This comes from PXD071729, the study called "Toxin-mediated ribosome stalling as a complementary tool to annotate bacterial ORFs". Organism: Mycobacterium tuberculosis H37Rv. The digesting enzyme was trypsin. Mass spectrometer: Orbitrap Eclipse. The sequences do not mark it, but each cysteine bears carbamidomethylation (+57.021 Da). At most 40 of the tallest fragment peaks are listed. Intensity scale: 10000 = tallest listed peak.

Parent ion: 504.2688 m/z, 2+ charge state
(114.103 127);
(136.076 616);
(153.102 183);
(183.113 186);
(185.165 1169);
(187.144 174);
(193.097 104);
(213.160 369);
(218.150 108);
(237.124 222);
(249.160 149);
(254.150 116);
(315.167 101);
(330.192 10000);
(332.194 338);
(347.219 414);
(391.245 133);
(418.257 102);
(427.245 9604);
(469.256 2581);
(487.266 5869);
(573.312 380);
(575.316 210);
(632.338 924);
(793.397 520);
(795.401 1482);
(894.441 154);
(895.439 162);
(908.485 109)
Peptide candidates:
* LTGYGGGINR [0.90]
Cleavages seen: 3 of 9 | Protein: Methylated-DNA--protein-cysteine methyltransferase (ogt, P9WJW5) | Position in protein: 136-145 | Taxon: Mycobacterium tuberculosis | Observed mass: 1006.523 Da
Peak annotations: Y immonium = 136.076, a2 = 187.144, b3-18 = 254.150, y6 = 573.312, y8 = 793.397, y9 = 894.441, y9 13C = 895.439
Likely co-fragmented peptide: VLYGGSVNAK, 2+, precursor 504.28. Ions: b2 = 213.160, y2 = 218.150, y3 = 332.194, y6 = 575.316, y7 = 632.338, y8 = 795.401, y9 = 908.485